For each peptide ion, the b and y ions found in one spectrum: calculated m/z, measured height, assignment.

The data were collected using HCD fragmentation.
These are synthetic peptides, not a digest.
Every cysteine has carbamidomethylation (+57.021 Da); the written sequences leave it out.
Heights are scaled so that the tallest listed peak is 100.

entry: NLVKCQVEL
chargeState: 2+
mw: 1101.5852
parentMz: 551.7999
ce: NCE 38
mz_array: [132.10, 228.13, 261.14, 308.17, 327.20, 360.21, 455.30, 488.27, 615.33, 648.30, 743.39, 776.40, 842.46, 875.47]
intensity_array: [56, 100, 7, 4, 45, 4, 5, 35, 41, 5, 46, 23, 7, 17]
ion: ["y1", "b2", "y2", "b5^2", "b3", "y3", "b4", "y4", "b5", "y5", "b6", "y6", "b7", "y7"]

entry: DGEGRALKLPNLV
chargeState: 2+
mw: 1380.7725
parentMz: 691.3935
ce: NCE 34
mz_array: [118.09, 173.06, 231.17, 302.10, 345.21, 414.22, 442.27, 470.76, 515.22, 519.29, 540.85, 555.35, 576.31, 586.26, 605.37, 632.85, 633.88, 699.34, 827.44, 867.57, 940.52, 1037.57, 1151.62]
intensity_array: [3, 6, 14, 5, 6, 3, 97, 31, 13, 26, 13, 13, 47, 10, 1, 36, 40, 48, 65, 2, 100, 4, 5]
ion: ["y1", "b2", "y2", "b3", "y3", "b8^2", "y4", "b9^2", "b5", "b10^2", "y10^2", "y5", "b11^2", "b6", "y11^2", "b12^2", "y12^2", "b7", "b8", "y8", "b9", "b10", "b11"]

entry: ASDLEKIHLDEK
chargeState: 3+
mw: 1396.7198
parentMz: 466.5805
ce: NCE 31
mz_array: [147.11, 159.08, 274.10, 276.16, 321.17, 377.71, 391.18, 441.76, 447.74, 504.27, 506.28, 561.79, 562.82, 620.33, 641.33, 663.85, 754.41, 882.50, 1011.55]
intensity_array: [23, 36, 21, 75, 7, 3, 23, 23, 6, 29, 35, 23, 58, 100, 46, 96, 30, 20, 11]
ion: ["y1", "b2", "b3", "y2", "y5^2", "y6^2", "y3", "y7^2", "b8^2", "y4", "y8^2", "b10^2", "y9^2", "y10^2", "y5", "y11^2", "y6", "y7", "y8"]

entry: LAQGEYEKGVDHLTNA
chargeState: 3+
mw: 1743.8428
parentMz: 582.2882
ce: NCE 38
mz_array: [185.13, 204.10, 305.15, 313.19, 370.21, 418.23, 477.75, 538.27, 542.28, 555.29, 623.81, 662.31, 664.32, 670.32, 688.33, 716.84, 791.36, 816.39, 826.41, 919.45, 954.50, 1083.54, 1190.57, 1246.61, 1327.63, 1432.67]
intensity_array: [100, 50, 30, 11, 4, 5, 3, 14, 4, 21, 4, 12, 18, 28, 4, 13, 7, 9, 26, 4, 22, 11, 4, 11, 7, 9]
ion: ["b2", "y2", "y3", "b3", "b4", "y4", "y9^2", "b10^2", "y10^2", "y5", "y11^2", "b6", "b12^2", "y6", "y12^2", "y13^2", "b7", "y15^2", "y8", "b8", "y9", "y10", "b11", "y11", "b12", "y13"]

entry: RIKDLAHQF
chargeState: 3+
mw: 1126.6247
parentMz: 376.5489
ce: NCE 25
mz_array: [166.09, 199.65, 257.16, 270.19, 294.14, 308.17, 313.70, 398.29, 417.75, 431.20, 481.78, 502.24, 513.31, 615.32, 626.40, 697.44, 730.35, 834.49]
intensity_array: [23, 2, 33, 14, 9, 3, 8, 17, 100, 7, 36, 21, 18, 10, 2, 7, 8, 3]
ion: ["y1", "b3^2", "b4^2", "b2", "y2", "y5^2", "b5^2", "b3", "b7^2", "y3", "b8^2", "y4", "b4", "y5", "b5", "b6", "y6", "b7"]

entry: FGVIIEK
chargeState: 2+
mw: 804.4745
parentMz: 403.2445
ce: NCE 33
mz_array: [147.11, 205.10, 276.16, 304.17, 389.24, 417.25, 502.32, 601.39, 658.41]
intensity_array: [64, 59, 78, 23, 92, 4, 59, 24, 100]
ion: ["y1", "b2", "y2", "b3", "y3", "b4", "y4", "y5", "y6"]

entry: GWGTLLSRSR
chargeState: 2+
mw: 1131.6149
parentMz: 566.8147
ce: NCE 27
mz_array: [175.12, 244.11, 262.15, 301.13, 402.18, 418.25, 445.26, 505.28, 515.26, 538.30, 618.37, 731.45, 871.48, 889.52, 958.51]
intensity_array: [100, 100, 27, 18, 18, 18, 73, 45, 36, 64, 36, 27, 27, 45, 55]
ion: ["y1", "b2", "y2", "b3", "b4", "y3", "y8^2", "y4", "b5", "y9^2", "y5", "y6", "b8", "y8", "b9"]

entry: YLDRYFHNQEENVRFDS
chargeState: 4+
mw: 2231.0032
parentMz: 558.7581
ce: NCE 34
mz_array: [106.05, 221.08, 277.15, 312.16, 368.15, 413.20, 498.24, 524.25, 548.28, 555.26, 619.29, 622.30, 623.31, 652.63, 683.81, 690.32, 709.66, 711.35, 737.36, 748.33, 805.36, 858.41, 866.40, 995.47, 1109.52]
intensity_array: [62, 15, 11, 4, 5, 7, 49, 100, 12, 82, 72, 22, 48, 6, 61, 6, 20, 9, 56, 35, 21, 28, 11, 27, 6]
ion: ["y1", "y2", "b2", "y5^2", "y3", "b9^3", "b7^2", "y4", "b4", "b8^2", "b9^2", "b14^3", "y5", "y15^3", "b10^2", "y16^3", "b16^3", "b5", "y6", "b11^2", "b12^2", "b6", "y7", "b7", "b8"]

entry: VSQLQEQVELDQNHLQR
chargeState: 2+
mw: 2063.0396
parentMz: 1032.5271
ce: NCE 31
mz_array: [175.12, 303.18, 315.17, 416.26, 428.25, 553.32, 667.36, 795.42, 813.41, 910.45, 1023.53, 1152.58, 1251.64, 1379.70, 1508.75, 1636.80, 1749.89]
intensity_array: [20, 31, 42, 25, 16, 33, 24, 78, 20, 44, 49, 100, 62, 53, 69, 29, 16]
ion: ["y1", "y2", "b3", "y3", "b4", "y4", "y5", "y6", "b7", "y7", "y8", "y9", "y10", "y11", "y12", "y13", "y14"]

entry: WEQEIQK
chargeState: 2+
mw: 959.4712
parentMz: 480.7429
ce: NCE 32
mz_array: [147.11, 259.15, 275.17, 316.13, 388.26, 444.19, 517.30, 573.23, 645.36, 686.31, 774.40]
intensity_array: [35, 4, 38, 21, 32, 6, 29, 7, 54, 3, 100]
ion: ["y1", "y4^2", "y2", "b2", "y3", "b3", "y4", "b4", "y5", "b5", "y6"]

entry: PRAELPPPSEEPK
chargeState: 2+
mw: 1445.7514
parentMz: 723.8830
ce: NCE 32
mz_array: [147.11, 244.17, 254.16, 332.69, 373.21, 381.22, 429.75, 454.24, 502.25, 537.78, 567.32, 602.30, 650.83, 664.38, 675.36, 686.34, 761.43, 783.39, 880.44, 945.52, 993.53, 1074.56, 1193.60, 1203.60]
intensity_array: [9, 100, 6, 16, 5, 8, 2, 17, 1, 1, 43, 4, 1, 13, 1, 7, 3, 13, 26, 6, 5, 19, 2, 79]
ion: ["y1", "y2", "b2", "b6^2", "y3", "b7^2", "b8^2", "b4", "y4", "b10^2", "b5", "b11^2", "b12^2", "b6", "y12^2", "y6", "b7", "y7", "y8", "b9", "y9", "b10", "y11", "b11"]